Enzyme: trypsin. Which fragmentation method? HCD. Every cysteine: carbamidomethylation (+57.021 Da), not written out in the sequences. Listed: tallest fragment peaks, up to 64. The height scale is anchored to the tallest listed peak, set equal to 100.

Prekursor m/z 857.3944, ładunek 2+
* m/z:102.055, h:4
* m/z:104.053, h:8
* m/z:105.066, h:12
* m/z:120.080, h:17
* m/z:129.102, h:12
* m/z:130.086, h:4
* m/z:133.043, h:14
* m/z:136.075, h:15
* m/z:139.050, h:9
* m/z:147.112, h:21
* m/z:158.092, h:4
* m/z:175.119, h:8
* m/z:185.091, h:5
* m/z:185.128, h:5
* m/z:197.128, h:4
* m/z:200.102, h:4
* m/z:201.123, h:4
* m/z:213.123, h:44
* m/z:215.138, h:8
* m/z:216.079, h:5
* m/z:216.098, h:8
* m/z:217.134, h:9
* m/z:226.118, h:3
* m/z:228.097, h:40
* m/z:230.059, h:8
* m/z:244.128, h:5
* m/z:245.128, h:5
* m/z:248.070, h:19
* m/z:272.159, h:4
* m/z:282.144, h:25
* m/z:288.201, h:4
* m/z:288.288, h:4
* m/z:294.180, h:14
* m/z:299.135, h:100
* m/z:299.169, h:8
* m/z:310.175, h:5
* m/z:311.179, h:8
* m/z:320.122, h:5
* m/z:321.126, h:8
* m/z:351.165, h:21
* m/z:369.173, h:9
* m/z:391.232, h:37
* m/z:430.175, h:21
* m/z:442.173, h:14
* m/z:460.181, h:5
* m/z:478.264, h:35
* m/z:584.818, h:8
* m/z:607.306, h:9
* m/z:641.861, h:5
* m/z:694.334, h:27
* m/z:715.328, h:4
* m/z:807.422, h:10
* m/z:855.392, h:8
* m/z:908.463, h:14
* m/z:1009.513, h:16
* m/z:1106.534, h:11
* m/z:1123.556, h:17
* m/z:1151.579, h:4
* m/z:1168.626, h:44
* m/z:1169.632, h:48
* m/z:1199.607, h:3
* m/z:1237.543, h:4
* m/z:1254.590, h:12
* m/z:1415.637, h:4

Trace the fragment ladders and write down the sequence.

Precursor record: m/z 857.3944 | charge 2+ | neutral mass 1712.774 Da.

The y ions, taken from the C-terminus, build up from water plus a proton (19.018):
y1 147.112: +128.094 = K
y2 294.180: +147.068 = F
y3 391.232: +97.052 = P
y4 478.264: +87.032 = S
y5 607.306: +129.042 = E
y6 694.334: +87.028 = S
y7 807.422: +113.088 = L/I
y8 908.463: +101.041 = T
y9 1009.513: +101.050 = T
y10 1123.556: +114.043 = N
y11 1254.590: +131.034 = M
Interval from the last y ion to the full peptide (MH+): 459.19 = a gap, not read here

With a proton (1.007) as the starting point, the b ladder from the N-terminus reads:
b(n) 213.123: +212.116 = a gap, not read here
b(n) 460.181: +247.058 = possibly C(+57.02) + S

What the steps support is (212.116 Da)(247.058 Da)MNTTLSESPFK; they leave the rest open. Read L as L or I.

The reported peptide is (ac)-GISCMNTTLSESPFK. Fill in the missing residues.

The gap of 212.116 is (ac)-GI, calculated 212.116.
The gap of 247.058 is SC(cam), calculated 247.063.
Total: 1712.775 Da calculated, 1712.774 Da from the precursor.

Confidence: 99%
Annotated peaks:
- immonium E, 102.06
- immonium M, 104.05
- immonium F, 120.08
- y1-H2O, 129.10
- y1-NH3, 130.09
- immonium C(cam), 133.04
- y1, 147.11
- a2, 185.13
- b2, 213.12
- a3, 272.16
- b3-H2O, 282.14
- y2, 294.18
- y3, 391.23
- b4-H2O, 442.17
- b4, 460.18
- y4, 478.26
- y5, 607.31
- y6, 694.33
- y7, 807.42
- y8, 908.46
- y9, 1009.51
- y10-NH3, 1106.53
- y10, 1123.56
- y11, 1254.59